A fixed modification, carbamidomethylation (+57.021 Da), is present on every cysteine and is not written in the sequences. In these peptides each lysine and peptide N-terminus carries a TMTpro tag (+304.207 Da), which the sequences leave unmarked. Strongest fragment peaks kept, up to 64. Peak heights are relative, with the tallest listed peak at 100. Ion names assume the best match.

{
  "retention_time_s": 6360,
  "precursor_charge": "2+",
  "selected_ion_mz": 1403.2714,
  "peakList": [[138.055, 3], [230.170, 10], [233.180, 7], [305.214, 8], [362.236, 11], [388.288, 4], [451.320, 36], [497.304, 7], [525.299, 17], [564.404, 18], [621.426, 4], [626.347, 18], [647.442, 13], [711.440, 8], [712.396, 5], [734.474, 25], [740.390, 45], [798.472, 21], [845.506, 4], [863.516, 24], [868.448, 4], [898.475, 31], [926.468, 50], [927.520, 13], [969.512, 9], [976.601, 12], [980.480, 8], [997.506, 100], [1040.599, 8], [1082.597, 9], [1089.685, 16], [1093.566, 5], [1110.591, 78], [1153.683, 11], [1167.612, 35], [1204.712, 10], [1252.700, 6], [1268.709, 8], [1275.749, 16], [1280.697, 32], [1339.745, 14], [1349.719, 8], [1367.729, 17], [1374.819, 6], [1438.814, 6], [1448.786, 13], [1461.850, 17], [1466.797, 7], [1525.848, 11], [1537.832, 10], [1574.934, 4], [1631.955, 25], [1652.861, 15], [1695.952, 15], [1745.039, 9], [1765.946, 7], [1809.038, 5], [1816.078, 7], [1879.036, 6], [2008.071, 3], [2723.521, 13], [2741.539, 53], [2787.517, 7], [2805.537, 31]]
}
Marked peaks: 451.320 (y1 +K) | 564.404 (y2 +L) | 711.440 (y3 +M(+15.99)) | 798.472 (y4 +S) | 927.520 (y5 +E) | 1040.599 (y6 +I) | 1153.683 (y7 +L) | 1268.709 (y8 +D) | 1339.745 (y9 +A) | 1438.814 (y10 +V) | 1525.848 (y11 +S) | 1695.952 (y13 +GL) | 1809.038 (y14 +I) | 362.236 (b1 +G) | 525.299 (b2 +Y) | 626.347 (b3 +T) | 740.390 (b4 +N) | 926.468 (b5 +W) | 997.506 (b6 +A) | 1110.591 (b7 +I) | 1167.612 (b8 +G) | 1280.697 (b9 +L) | 1367.729 (b10 +S) | 1466.797 (b11 +V) | 1537.832 (b12 +A) | 1652.861 (b13 +D) | 1765.946 (b14 +L) | 1879.036 (b15 +I) | 2008.071 (b16 +E) | 647.442 (y3-CH4SO) | 734.474 (y4-CH4SO) | 863.516 (y5-CH4SO) | 976.601 (y6-CH4SO) | 1089.685 (y7-CH4SO) | 1204.712 (y8-CH4SO) | 1275.749 (y9-CH4SO) | 1374.819 (y10-CH4SO) | 1461.850 (y11-CH4SO) | 1574.934 (y12-CH4SO) | 1631.955 (y13-CH4SO) | 1745.039 (y14-CH4SO) | 1816.078 (y15-CH4SO) | 980.480 (b6-NH3) | 1093.566 (b7-NH3) | 1349.719 (b10-H2O) | 1448.786 (b11-H2O) | 497.304 (a2) | 712.396 (a4) | 898.475 (a5) | 969.512 (a6) | 1082.597 (a7) | 1252.700 (a9) | 2805.537 (prec) | 305.214 (tag ion)
Rank 1: GYTNWAIGLSVADLIESM(+15.99)LK (99%)
Molecular formula: C115[13C]14H207N25[15N]4O37S; Theoretical neutral mass: 2804.5279 Da; Precursor error: +0.1 ppm; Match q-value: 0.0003; From protein: L-lactate dehydrogenase B chain (Ldhb, P42123); Protein positions: 247-266; Taxon: Rattus norvegicus; Neutral mass: 2804.528 Da; Order taken from the database: none

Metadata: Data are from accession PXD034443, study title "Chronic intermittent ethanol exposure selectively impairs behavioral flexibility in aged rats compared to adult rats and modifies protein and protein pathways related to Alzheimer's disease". Organism(s): Rattus norvegicus. Sample details: material: hippocampus; time: aged (70 weeks old at start); tmt mix: ethanol gavage and water gavage rats; fraction: 15. Peptides were produced with trypsin as the protease. Which instrument? Q Exactive HF.